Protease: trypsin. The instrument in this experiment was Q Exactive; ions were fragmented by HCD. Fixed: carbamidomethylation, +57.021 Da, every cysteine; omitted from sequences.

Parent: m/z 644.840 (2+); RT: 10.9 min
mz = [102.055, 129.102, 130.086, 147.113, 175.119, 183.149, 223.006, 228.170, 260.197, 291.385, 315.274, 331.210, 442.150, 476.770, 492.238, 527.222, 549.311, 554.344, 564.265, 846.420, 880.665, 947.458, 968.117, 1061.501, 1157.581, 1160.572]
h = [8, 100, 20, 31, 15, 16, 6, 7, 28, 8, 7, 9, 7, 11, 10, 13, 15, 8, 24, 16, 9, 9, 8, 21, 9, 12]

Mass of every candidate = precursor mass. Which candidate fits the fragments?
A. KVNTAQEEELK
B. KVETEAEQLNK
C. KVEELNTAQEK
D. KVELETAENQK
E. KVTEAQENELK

Result: A, KVNTAQEEELK.

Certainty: 99%
Annotation: 102.055: imm E; 129.102: y1-H2O; 130.086: y1-NH3; 147.113: y1; 228.170: b2; 260.197: y2; 846.420: y7; 947.458: y8; 1061.501: y9; 1160.572: y10